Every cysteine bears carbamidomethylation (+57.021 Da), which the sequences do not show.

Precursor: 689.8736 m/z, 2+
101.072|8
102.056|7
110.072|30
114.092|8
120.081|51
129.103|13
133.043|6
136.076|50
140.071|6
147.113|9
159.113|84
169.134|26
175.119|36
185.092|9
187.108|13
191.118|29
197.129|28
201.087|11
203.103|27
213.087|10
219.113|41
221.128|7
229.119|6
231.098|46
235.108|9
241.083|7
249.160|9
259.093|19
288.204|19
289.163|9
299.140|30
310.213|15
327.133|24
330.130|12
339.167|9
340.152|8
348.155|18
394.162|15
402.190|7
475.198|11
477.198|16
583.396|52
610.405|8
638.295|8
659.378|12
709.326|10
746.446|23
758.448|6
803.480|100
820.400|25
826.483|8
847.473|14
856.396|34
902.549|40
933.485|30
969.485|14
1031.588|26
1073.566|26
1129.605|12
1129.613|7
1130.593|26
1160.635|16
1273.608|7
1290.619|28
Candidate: FAEEVGYPVLVR (confidence 0.99)
Formula: C65H99N15O18 | Calculated monoisotopic mass: 1377.7293 Da | Cleavages seen: 6 of 11 | Protein's organism: Sordaria macrospora
Ion assignments: imm. E at 102.056 | imm. F at 120.081 | imm. Y at 136.076 | y1 at 175.119 | a2 at 191.118 | b2 at 219.113 | int(PVL) at 310.213 | int(AEE) at 330.130 | b3 at 348.155 | b4 at 477.198 | y5 at 583.396 | y7 at 803.480 | y8 at 902.549 | y9 at 1031.588 | y10 at 1160.635

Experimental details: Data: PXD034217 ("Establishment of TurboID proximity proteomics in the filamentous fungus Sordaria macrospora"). Organism: Sordaria macrospora. Recorded for this sample: material: mycelium; medium: Sordaria Westergaard's medium with 50 nM biotin and 40 mg/L arginine; time: 4 days growth; treatment: biotin boost 10 µM, 30 min; extract: biotin affinity purification (Strep-Tactin). Proteins were digested with trypsin. Data acquired on Q Exactive HF. Where isotope peaks gave a fragment's charge, it was converted to its singly charged m/z.